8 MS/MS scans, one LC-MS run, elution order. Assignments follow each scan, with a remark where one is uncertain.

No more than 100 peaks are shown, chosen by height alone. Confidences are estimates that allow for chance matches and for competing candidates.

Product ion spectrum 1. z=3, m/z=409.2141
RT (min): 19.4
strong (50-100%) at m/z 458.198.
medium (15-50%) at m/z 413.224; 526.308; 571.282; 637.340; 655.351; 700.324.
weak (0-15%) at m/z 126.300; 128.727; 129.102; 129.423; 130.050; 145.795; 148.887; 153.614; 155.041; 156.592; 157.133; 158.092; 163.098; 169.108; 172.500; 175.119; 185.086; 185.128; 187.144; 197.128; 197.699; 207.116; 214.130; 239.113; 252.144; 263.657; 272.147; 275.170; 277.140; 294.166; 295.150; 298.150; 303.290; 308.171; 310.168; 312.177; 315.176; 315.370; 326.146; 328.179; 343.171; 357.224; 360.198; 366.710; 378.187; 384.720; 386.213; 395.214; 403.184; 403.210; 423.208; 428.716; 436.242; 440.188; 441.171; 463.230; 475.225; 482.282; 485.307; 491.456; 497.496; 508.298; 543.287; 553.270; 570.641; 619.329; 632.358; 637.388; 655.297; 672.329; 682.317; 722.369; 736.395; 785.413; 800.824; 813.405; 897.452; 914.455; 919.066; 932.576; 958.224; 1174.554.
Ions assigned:
175.119 y1
312.177 y2
156.592 y2++
413.224 y3
207.116 y3++
526.308 y4
263.657 y4++
655.351 y5
328.179 y5++
384.720 y6++
214.130 b2
343.171 b3
458.198 b4
571.282 b5
700.324 b6
813.405 b7
914.455 b8
158.092 y1-NH3
294.166 y2-H2O
295.150 y2-NH3
395.214 y3-H2O
508.298 y4-H2O
637.340 y5-H2O
326.146 b3-NH3
440.188 b4-H2O
441.171 b4-NH3
553.270 b5-H2O
277.140 b5-H2O++
682.317 b6-H2O
315.176 a3
543.287 a5
672.329 a6
785.413 a7
403.210 precursor-H2O+++
239.113 int. TH
Proposed sequence: RGEDIELTHR
Estimated confidence: firm, 99%
Intensity explained: 89% | Backbone bonds with an ion: 8 of 9 | Order not shown by the fragments: R1-G2

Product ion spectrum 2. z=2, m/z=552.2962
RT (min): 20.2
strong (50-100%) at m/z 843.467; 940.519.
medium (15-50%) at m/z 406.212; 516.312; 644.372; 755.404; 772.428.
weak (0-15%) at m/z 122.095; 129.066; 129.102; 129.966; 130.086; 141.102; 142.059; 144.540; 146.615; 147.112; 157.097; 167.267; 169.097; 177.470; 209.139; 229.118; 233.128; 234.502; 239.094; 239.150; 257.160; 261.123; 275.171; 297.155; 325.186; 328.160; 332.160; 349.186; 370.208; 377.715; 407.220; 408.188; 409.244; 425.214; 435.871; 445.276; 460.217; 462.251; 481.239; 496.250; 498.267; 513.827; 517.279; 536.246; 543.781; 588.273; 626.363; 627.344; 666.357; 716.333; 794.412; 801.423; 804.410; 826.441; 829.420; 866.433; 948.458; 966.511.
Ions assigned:
147.112 y1
275.171 y2
445.276 y4
516.312 y5
644.372 y6
772.428 y7
843.467 y8
940.519 y9
261.123 b2
332.160 b3
460.217 b4
588.273 b5
716.333 b7
829.420 b8
129.102 y1-H2O
130.086 y1-NH3
257.160 y2-H2O
627.344 y6-NH3
755.404 y7-NH3
826.441 y8-NH3
462.251 y9-NH3++
233.128 a2
801.423 a8
543.781 precursor-NH3++
129.066 int. AG
141.102 int. PA-CO
169.097 int. PA
297.155 int. PAQ
328.160 int. AQQ
370.208 int. QAGL
425.214 int. PAQQ
496.250 int. PAQQA
Proposed sequence: YPAQQAGLQK
Estimated confidence: tentative, 50%
Alternatives: YPAQQAGIQK [tentative, 50%]
Mass alone cannot separate the I and L versions.

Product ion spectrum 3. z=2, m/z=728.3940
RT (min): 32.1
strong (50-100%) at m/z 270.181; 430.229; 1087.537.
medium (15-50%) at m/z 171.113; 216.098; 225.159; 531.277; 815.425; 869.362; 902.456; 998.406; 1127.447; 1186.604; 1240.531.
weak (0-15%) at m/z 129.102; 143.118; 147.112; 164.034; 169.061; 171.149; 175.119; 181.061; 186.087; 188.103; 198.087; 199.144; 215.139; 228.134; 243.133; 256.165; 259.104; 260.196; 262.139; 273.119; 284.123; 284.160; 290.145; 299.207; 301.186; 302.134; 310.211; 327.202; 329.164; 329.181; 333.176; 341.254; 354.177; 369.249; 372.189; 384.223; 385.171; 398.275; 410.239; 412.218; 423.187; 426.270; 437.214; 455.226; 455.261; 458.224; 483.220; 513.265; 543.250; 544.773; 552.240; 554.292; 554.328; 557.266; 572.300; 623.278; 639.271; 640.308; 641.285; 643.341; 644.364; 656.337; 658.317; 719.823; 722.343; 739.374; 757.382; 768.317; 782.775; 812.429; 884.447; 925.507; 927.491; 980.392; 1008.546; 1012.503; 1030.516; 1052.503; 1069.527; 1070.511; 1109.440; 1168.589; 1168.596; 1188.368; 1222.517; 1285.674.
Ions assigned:
147.112 y1
262.139 y2
333.176 y3
430.229 y4
531.277 y5
644.364 y6
815.425 y8
902.456 y9
1030.516 y10
1087.537 y11
1186.604 y12
1285.674 y13
643.341 y13++
171.113 b2
270.181 b3
369.249 b4
426.270 b5
554.328 b6
812.429 b9
925.507 b10
129.102 y1-H2O
412.218 y4-H2O
513.265 y5-H2O
884.447 y9-H2O
1012.503 y10-H2O
1069.527 y11-H2O
1070.511 y11-NH3
1168.596 y12-H2O
1008.546 b11-H2O
143.118 a2
341.254 a4
398.275 a5
171.149 int. VV-CO
186.087 int. GQ
199.144 int. VV
215.139 int. LT
228.134 int. NL
256.165 int. VVG
259.104 int. SGN
273.119 int. GQS
284.123 int. PAD
327.202 int. AVVG
372.189 int. VGQS
384.223 int. VVGQ
385.171 int. TPAD
Proposed sequence: VAVVGQSGNLTPADK
Estimated confidence: firm, 99%
Intensity explained: 66% | Backbone bonds with an ion: 12 of 14 | Order not shown by the fragments: V1-A2, G8-N9
Likely interfering peptide: SQIEETESDFDR, 2+, precursor 728.32. Ions: y1 175.119, b2 216.098, y2 290.145, b3 329.181, y3 437.214, b4 458.224, y4 552.240, y5 639.271, y6 768.317, y7 869.362, y8 998.406, y9 1127.447, y10 1240.531

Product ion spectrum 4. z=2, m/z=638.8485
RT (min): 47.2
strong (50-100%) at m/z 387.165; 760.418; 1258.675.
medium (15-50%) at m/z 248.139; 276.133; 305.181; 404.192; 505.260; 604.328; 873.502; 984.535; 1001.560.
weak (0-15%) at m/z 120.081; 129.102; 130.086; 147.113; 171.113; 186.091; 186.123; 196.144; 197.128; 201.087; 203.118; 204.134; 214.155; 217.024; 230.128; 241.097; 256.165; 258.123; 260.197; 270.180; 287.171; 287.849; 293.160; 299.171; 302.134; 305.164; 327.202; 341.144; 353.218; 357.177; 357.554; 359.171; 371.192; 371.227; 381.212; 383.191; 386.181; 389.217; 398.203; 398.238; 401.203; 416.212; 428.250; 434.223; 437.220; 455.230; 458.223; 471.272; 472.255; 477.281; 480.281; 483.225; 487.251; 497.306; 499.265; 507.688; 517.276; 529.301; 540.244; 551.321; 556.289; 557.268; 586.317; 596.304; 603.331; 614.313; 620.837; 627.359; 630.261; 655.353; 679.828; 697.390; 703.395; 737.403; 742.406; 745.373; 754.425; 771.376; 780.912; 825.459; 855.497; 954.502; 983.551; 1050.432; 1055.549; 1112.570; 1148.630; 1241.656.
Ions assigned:
147.113 y1
204.134 y2
305.181 y3
434.223 y4
505.260 y5
604.328 y6
703.395 y7
760.418 y8
873.502 y9
1001.560 y10
1148.630 y11
276.133 b2
404.192 b3
517.276 b4
129.102 y1-H2O
130.086 y1-NH3
186.123 y2-H2O
287.171 y3-H2O
416.212 y4-H2O
487.251 y5-H2O
586.317 y6-H2O
742.406 y8-H2O
855.497 y9-H2O
428.250 y9-H2O++
983.551 y10-H2O
984.535 y10-NH3
258.123 b2-H2O
386.181 b3-H2O
387.165 b3-NH3
499.265 b4-H2O
556.289 b5-H2O
557.268 b5-NH3
655.353 b6-H2O
754.425 b7-H2O
825.459 b8-H2O
954.502 b9-H2O
1055.549 b10-H2O
1112.570 b11-H2O
248.139 a2
171.113 int. IG
201.087 int. AE
256.165 int. GVV
270.180 int. IGV
299.171 int. QIG
302.134 int. AET
327.202 int. GVVA
389.217 int. FQI
398.238 int. QIGV
401.203 int. VAET
120.081 F immonium
Proposed sequence: QFQIGVVAETGK
Estimated confidence: firm, 99%
Intensity explained: 79% | Backbone bonds with an ion: 11 of 11 | Order not shown by the fragments: none

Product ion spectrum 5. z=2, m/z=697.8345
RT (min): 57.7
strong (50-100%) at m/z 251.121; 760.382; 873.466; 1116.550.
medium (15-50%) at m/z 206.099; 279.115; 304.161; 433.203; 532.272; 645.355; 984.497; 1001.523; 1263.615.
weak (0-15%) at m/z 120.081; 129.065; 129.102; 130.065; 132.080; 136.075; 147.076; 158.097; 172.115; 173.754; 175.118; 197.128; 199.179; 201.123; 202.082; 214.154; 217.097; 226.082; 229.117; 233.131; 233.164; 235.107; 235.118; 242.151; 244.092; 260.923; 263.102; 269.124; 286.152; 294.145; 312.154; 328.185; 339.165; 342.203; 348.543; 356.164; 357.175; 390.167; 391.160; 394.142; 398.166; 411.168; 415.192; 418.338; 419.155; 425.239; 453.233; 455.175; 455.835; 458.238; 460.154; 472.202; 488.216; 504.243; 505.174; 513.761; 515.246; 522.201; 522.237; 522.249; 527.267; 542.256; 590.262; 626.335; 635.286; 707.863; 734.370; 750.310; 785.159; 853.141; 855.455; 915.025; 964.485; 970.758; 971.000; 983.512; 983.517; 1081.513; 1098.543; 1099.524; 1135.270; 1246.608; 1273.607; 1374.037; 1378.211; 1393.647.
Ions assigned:
175.118 y1
304.161 y2
433.203 y3
532.272 y4
645.355 y5
760.382 y6
873.466 y7
1001.523 y8
1116.550 y9
1263.615 y10
279.115 b2
394.142 b3
522.201 b4
635.286 b5
750.310 b6
286.152 y2-H2O
415.192 y3-H2O
515.246 y4-NH3
855.455 y7-H2O
983.517 y8-H2O
984.497 y8-NH3
1098.543 y9-H2O
1099.524 y9-NH3
505.174 b4-NH3
251.121 a2
201.123 int. LD-CO
214.154 int. QL-CO
229.117 int. LD
235.107 int. FD-CO
242.151 int. QL
244.092 int. DQ
263.102 int. FD
328.185 int. DIV
342.203 int. LDI
357.175 int. DQL
391.160 int. FDQ
472.202 int. DQLD
504.243 int. FDQL
120.081 F immonium
Proposed sequence: MFDQLDIVEER
Estimated confidence: firm, 99%
Intensity explained: 84% | Backbone bonds with an ion: 10 of 10 | Order not shown by the fragments: none

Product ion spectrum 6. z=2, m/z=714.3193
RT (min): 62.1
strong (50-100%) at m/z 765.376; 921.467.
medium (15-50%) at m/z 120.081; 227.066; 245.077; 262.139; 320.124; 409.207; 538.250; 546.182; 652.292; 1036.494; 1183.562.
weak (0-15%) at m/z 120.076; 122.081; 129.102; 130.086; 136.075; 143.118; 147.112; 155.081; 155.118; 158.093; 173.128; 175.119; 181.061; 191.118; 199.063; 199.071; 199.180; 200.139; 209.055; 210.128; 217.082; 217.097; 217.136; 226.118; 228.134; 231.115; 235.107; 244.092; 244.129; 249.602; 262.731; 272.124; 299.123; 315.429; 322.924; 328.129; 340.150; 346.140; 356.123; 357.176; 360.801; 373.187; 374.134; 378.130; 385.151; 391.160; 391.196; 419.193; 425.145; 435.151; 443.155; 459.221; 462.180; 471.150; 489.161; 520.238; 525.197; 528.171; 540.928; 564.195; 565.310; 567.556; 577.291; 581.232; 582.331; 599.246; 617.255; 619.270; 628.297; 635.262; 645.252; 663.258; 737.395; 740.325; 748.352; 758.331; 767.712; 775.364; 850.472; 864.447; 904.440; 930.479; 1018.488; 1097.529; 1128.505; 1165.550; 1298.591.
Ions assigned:
147.112 y1
262.139 y2
409.207 y3
538.250 y4
652.292 y5
765.376 y6
864.447 y7
921.467 y8
1036.494 y9
1183.562 y10
1298.591 y11
245.077 b2
564.195 b5
663.258 b6
129.102 y1-H2O
130.086 y1-NH3
244.129 y2-H2O
391.196 y3-H2O
520.238 y4-H2O
635.262 y5-NH3
748.352 y6-NH3
904.440 y8-NH3
1018.488 y9-H2O
1165.550 y10-H2O
227.066 b2-H2O
374.134 b3-H2O
489.161 b4-H2O
546.182 b5-H2O
645.252 b6-H2O
758.331 b7-H2O
217.082 a2
200.139 int. LN-CO
228.134 int. LN
244.092 int. NE
272.124 int. DGV
320.124 int. FDG
357.176 int. LNE
378.130 int. DFD
391.160 int. NEF
419.193 int. FDGV
435.151 int. DFDG
120.081 F immonium
Proposed sequence: EDFDGVLNEFDK
Estimated confidence: firm, 99%
Intensity explained: 75% | Backbone bonds with an ion: 11 of 11 | Order not shown by the fragments: none

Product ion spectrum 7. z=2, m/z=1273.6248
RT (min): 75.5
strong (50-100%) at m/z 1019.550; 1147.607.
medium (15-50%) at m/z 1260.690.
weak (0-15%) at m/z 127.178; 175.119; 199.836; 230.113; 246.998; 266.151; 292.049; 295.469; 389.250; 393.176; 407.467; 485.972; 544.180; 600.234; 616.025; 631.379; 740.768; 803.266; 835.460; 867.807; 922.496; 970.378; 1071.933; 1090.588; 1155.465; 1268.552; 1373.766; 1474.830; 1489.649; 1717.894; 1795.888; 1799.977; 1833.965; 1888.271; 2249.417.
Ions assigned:
175.119 y1
389.250 y3
631.379 y5
835.460 y7
922.496 y8
1019.550 y9
1090.588 y10
1147.607 y11
1260.690 y12
1373.766 y13
1474.830 y14
1717.894 y16
230.113 b2
393.176 b3
1155.465 b10-H2O
Proposed sequence: TQYSFSDDQTLLGAPSGFEITIR
Estimated confidence: firm, 99%
Intensity explained: 79% | Backbone bonds with an ion: 14 of 22 | Order not shown by the fragments: T1-Q2, S4-D7, D8-Q9, G17-F18, E19-I20, T21-I22

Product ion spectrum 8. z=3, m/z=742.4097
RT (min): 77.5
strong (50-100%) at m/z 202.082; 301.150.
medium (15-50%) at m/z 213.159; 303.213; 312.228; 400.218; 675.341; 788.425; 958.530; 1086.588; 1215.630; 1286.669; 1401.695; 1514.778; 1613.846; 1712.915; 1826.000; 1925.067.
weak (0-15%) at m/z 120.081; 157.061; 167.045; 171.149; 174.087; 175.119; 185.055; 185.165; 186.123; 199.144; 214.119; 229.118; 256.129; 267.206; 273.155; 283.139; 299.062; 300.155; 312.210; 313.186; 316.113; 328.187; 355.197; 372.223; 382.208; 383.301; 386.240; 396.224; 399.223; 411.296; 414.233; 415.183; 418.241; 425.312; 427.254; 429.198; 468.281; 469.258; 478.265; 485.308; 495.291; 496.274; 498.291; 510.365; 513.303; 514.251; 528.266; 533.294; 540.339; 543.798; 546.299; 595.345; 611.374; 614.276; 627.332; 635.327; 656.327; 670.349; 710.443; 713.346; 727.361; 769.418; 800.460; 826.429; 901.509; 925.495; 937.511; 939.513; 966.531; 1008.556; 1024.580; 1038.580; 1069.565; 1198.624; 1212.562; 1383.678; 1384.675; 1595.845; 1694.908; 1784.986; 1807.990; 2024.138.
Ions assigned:
175.119 y1
303.213 y2
418.241 y3
546.299 y4
675.341 y5
788.425 y6
901.509 y7
958.530 y8
1086.588 y9
543.798 y9++
1215.630 y10
1286.669 y11
1401.695 y12
1514.778 y13
1613.846 y14
1712.915 y15
1826.000 y16
1925.067 y17
2024.138 y18
202.082 b2
301.150 b3
400.218 b4
513.303 b5
1807.990 b17
1069.565 y9-NH3
635.327 y11-NH3++
1383.678 y12-H2O
1384.675 y12-NH3
1595.845 y14-H2O
1694.908 y15-H2O
185.055 b2-NH3
283.139 b3-H2O
382.208 b4-H2O
495.291 b5-H2O
496.274 b5-NH3
595.345 b6-NH3
174.087 a2
273.155 a3
372.223 a4
485.308 a5
171.149 int. VV-CO
185.165 int. VL-CO
186.123 int. NV-CO
199.144 int. VV
213.159 int. VL
214.119 int. NV
229.118 int. ID
300.155 int. IDA
312.228 int. VVL
313.186 int. NVV
316.113 int. DAE
328.187 int. VID
399.223 int. VIDA
411.296 int. VVLV
425.312 int. LVVI
427.254 int. VVID
429.198 int. IDAE
Proposed sequence: SNVVLVVIDAEQGIIEQDKR
Estimated confidence: firm, 99%
Intensity explained: 87% | Backbone bonds with an ion: 18 of 19 | Order not shown by the fragments: S1-N2

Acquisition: The sample under study is from Staphylococcus aureus. Conditions of this sample: extract: insoluble protein fraction, trypsin digest. The enzyme used for digestion was trypsin. The instrument was Q Exactive.